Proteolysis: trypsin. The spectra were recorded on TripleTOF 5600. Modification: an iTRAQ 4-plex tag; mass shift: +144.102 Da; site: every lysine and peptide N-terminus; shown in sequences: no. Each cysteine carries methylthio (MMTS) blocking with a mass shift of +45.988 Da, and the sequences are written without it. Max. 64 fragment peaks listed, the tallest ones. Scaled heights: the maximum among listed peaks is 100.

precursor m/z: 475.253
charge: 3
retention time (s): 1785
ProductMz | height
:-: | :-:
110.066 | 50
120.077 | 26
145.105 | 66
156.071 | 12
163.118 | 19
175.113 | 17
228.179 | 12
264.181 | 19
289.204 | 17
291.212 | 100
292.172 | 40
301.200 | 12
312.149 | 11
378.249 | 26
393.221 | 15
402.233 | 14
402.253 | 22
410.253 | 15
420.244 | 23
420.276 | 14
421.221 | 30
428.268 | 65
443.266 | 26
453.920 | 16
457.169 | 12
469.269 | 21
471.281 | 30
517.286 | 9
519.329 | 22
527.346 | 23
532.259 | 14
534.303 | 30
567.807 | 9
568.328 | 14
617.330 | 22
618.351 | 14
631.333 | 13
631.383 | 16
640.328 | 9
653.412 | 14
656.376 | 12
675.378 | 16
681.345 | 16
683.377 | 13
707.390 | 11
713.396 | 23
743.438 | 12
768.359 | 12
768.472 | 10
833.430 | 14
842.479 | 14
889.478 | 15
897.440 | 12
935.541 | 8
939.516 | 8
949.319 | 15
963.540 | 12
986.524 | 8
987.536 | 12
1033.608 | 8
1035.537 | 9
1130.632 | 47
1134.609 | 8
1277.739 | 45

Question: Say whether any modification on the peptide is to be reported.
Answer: Yes, it is modified: oxidation on M4.

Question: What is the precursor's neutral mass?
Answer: The m/z less the proton mass (1.00728), all multiplied by 3, is 1422.737 Da.

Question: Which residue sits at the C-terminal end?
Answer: That is lysine (K).

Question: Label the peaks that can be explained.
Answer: F immonium = 120.077, a1 = 264.181, y1 = 291.212, b1 = 292.172, a2 = 393.221, b2 = 421.221, y2 = 428.268, parent-64(3+) = 453.920, y3 = 527.346, b3 = 534.303, y4 = 656.376, b4 = 681.345, b5 = 768.359, y7-17 = 986.524

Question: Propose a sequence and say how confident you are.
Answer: {"FELM(ox)SEVHK": "almost certain, 99%"}

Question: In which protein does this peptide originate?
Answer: (thale cress) hypothetical protein (AT9943_LOCUS8433, A0A7G2EF98), residues 805 to 813; number of other genes with the same peptide: 16.

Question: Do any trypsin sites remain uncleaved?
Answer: No missed sites.

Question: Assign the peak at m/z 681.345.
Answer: For m/z 681.345, the assignment is b4: the first 4 residues (FELM), charge 1+.

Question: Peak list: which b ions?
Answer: b1, b2, b3, b4 and b5.